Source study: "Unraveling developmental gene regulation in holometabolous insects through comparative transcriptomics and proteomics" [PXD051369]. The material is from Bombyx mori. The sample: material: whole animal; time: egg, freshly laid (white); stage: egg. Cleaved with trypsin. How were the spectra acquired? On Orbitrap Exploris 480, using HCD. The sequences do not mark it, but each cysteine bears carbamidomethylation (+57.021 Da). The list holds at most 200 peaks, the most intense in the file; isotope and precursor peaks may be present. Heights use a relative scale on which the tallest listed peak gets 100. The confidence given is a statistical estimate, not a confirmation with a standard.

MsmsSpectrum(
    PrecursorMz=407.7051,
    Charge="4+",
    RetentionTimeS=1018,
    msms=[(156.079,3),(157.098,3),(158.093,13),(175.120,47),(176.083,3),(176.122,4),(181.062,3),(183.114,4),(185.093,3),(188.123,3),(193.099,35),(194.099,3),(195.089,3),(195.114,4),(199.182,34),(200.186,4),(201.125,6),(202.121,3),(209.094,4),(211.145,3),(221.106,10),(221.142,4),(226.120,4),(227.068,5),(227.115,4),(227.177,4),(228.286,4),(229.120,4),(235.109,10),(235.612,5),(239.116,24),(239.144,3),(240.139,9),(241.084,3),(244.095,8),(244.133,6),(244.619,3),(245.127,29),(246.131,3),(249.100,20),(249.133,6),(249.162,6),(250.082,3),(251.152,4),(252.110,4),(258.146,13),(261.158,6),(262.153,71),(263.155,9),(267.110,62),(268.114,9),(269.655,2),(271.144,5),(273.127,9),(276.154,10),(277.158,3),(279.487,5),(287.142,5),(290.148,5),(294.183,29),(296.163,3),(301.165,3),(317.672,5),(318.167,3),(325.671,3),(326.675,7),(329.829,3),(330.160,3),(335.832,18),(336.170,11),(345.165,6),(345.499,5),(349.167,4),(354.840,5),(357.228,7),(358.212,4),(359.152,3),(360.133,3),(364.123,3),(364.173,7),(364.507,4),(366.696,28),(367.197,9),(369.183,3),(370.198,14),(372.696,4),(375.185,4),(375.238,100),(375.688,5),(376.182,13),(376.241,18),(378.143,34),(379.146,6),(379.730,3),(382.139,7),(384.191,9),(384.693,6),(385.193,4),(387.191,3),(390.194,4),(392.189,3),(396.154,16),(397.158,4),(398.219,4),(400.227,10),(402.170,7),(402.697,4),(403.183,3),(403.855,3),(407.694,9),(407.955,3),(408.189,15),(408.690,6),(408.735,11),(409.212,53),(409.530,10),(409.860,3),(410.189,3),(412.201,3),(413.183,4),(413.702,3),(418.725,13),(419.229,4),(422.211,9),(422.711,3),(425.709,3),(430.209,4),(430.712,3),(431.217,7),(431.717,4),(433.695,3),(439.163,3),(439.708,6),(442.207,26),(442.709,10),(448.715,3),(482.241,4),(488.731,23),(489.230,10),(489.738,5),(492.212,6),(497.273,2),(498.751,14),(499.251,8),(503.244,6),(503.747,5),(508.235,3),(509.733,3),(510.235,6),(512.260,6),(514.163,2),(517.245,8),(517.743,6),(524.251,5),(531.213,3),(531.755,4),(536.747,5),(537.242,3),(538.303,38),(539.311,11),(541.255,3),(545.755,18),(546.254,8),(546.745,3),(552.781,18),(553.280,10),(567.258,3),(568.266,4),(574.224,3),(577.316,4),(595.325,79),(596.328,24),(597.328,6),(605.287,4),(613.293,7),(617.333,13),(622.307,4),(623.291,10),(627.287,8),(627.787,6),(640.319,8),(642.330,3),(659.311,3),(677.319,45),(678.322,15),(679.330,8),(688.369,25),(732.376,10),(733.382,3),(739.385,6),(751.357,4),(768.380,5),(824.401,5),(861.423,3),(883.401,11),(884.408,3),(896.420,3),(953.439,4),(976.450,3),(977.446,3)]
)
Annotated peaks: 175.120 y(1) | 262.153 y(2) | 375.238 y(3) | 188.123 y(3)²⁺ | 538.303 y(4) | 269.655 y(4)²⁺ | 595.325 y(5) | 732.376 y(6) | 366.696 y(6)²⁺ | 861.423 y(7) | 431.217 y(7)²⁺ | 976.450 y(8) | 488.731 y(8)²⁺ | 552.781 y(9)²⁺ | 267.110 b(2) | 396.154 b(3) | 524.251 b(4) | 326.675 b(5)²⁺ | 384.191 b(6)²⁺ | 896.420 b(7) | 448.715 b(7)²⁺ | 517.245 b(8)²⁺ | 345.165 b(8)³⁺ | 545.755 b(9)²⁺ | 364.173 b(9)³⁺ | 627.287 b(10)²⁺ | 158.093 y(1)-NH3 | 245.127 y(2)-NH3 | 357.228 y(3)-H2O | 358.212 y(3)-NH3 | 577.316 y(5)-H2O | 422.211 y(7)-H2O²⁺ | 249.100 b(2)-H2O | 378.143 b(3)-H2O | 317.672 b(5)-H2O²⁺ | 318.167 b(5)-NH3²⁺ | 375.185 b(6)-H2O²⁺ | 439.708 b(7)-H2O²⁺ | 508.235 b(8)-H2O²⁺ | 536.747 b(9)-H2O²⁺ | 239.116 a(2) | 183.114 int IS-H2O | 195.089 int HG | 201.125 int IS | 244.133 int KD | 249.162 int YI-CO | 258.146 int EK | 277.158 int YI | 382.139 int DEH | 387.191 int EEK | 439.163 int DEHG | 510.235 int KDEH | 176.122 y(1)+i | 246.131 y(2)-NH3+i | 263.155 y(2)+i | 268.114 b(2)+i | 345.499 b(8)³⁺+i | 364.507 b(9)³⁺+i | 367.197 y(6)²⁺+i | 376.241 y(3)+i | 379.146 b(3)-H2O+i | 384.693 b(6)²⁺+i | 385.193 b(6)²⁺+2i | 397.158 b(3)+i | 422.711 y(7)-H2O²⁺+i | 431.717 y(7)²⁺+i | 489.230 y(8)²⁺+i | 517.743 b(8)²⁺+i | 539.311 y(4)+i | 546.254 b(9)²⁺+i | 553.280 y(9)²⁺+i | 596.328 y(5)+i | 597.328 y(5)+2i | 627.787 b(10)²⁺+i | 733.382 y(6)+i | 977.446 y(8)+i
Sequence: HEEKKDEHGYISR
Chance of being right: 0.99
Lower-ranked matches: none
Modified residues: none; Elemental formula: C69H106N22O24; Calculated monoisotopic mass: 1626.7750 Da; Mass error: +10.0 ppm; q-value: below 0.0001; Precursor neutral mass: 1626.791 Da; Residues the ladder does not order: H1-E2